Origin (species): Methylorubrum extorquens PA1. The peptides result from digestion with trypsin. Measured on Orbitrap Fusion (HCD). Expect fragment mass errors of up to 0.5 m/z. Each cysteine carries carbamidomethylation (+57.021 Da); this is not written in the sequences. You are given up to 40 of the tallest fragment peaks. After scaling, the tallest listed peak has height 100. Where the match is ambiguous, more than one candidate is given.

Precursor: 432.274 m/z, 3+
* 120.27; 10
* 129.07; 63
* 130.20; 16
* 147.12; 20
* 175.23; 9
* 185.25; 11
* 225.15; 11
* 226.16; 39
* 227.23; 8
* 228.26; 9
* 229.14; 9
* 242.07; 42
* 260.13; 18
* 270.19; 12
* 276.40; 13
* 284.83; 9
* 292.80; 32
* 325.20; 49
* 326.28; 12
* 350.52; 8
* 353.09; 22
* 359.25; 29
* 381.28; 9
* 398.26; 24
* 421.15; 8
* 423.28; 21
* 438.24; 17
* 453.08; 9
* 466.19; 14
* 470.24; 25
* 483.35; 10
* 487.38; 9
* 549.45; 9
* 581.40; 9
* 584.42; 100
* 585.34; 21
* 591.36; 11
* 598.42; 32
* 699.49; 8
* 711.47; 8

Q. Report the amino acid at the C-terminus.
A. Lysine [K].

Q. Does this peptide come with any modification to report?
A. No, nothing to report.

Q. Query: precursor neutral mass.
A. Applying (m/z − 1.00728) × 3 yields 1293.800 Da.

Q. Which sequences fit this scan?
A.
1. IKLQIDPQVLK, probability 0.99

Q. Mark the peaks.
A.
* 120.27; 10 [?]
* 129.07; 63 [y1-H2O]
* 130.20; 16 [?]
* 147.12; 20 [y1]
* 175.23; 9 [?]
* 185.25; 11 [?]
* 225.15; 11 [b2-NH3]
* 226.16; 39 [?]
* 227.23; 8 [?]
* 228.26; 9 [?]
* 229.14; 9 [?]
* 242.07; 42 [b4^2 or b2]
* 260.13; 18 [y2]
* 270.19; 12 [?]
* 276.40; 13 [?]
* 284.83; 9 [?]
* 292.80; 32 [y5^2]
* 325.20; 49 [?]
* 326.28; 12 [?]
* 350.52; 8 [y6^2]
* 353.09; 22 [?]
* 359.25; 29 [y3]
* 381.28; 9 [?]
* 398.26; 24 [?]
* 421.15; 8 [?]
* 423.28; 21 [?]
* 438.24; 17 [?]
* 453.08; 9 [?]
* 466.19; 14 [?]
* 470.24; 25 [?]
* 483.35; 10 [b4]
* 487.38; 9 [y4]
* 549.45; 9 [?]
* 581.40; 9 [?]
* 584.42; 100 [y5]
* 585.34; 21 [y5 13C]
* 591.36; 11 [y10^2]
* 598.42; 32 [?]
* 699.49; 8 [y6]
* 711.47; 8 [b6]

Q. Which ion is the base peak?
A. The signal at m/z 584.42 is annotated y5: the last 5 residues (PQVLK), charge 1+.

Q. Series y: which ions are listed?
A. y1, y2, y3, y4, y5, y6 and y10.

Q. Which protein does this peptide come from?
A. Efflux transporter periplasmic adaptor subunit (BK022_05505, A0A1S1P8C5), residues 300 to 310; it is shared, with other genes numbering 2.